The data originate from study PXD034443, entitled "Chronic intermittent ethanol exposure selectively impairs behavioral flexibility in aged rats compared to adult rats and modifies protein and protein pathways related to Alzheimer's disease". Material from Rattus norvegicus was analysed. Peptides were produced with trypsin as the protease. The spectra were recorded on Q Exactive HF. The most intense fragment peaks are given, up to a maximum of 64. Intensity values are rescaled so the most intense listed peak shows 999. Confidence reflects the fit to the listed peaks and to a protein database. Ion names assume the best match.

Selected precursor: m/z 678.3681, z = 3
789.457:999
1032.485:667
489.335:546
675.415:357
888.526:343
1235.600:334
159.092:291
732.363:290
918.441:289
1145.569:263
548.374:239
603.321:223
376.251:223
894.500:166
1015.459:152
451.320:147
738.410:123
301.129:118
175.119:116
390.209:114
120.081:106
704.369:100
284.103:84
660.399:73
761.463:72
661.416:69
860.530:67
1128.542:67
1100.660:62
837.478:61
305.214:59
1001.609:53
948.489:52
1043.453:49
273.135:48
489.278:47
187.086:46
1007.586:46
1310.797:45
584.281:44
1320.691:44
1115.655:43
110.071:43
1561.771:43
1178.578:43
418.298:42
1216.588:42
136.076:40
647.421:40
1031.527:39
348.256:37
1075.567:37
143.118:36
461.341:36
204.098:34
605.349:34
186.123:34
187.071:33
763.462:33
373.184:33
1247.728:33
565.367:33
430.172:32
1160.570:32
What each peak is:
* 175.12 = y1 +R
* 390.21 = y3 +SQ
* 489.28 = y4 +V
* 603.32 = y5 +N
* 732.36 = y6 +E
* 918.44 = y7 +W
* 1032.49 = y8 +N
* 1145.57 = y9 +I
* 376.25 = b1 +[TMTpro]-A
* 489.34 = b2 +I
* 675.42 = b3 +W
* 789.46 = b4 +N
* 888.53 = b5 +V
* 1001.61 = b6 +I
* 1115.66 = b7 +N
* 373.18 = y3-NH3
* 1015.46 = y8-NH3
* 1128.54 = y9-NH3
* 348.26 = a1
* 461.34 = a2
* 647.42 = a3
* 761.46 = a4
* 860.53 = a5
* 273.14 = int. WN-CO
* 301.13 = int. WN
* 430.17 = int. NWE
* 159.09 = immonium W
* 305.21 = tag ion
Leading candidate: [TMTpro]-AIWNVINWENVSQR - 0.99
Modifications: a TMTpro tag on the N-terminus; Elemental formula: C86[13C]7H142N24[15N]2O25; Monoisotopic mass: 2032.0815 Da; Precursor mass error: +0.5 ppm; Intensity explained: 69%; Measured neutral mass: 2032.082 Da; Order not fixed by the main ion series: S12-Q13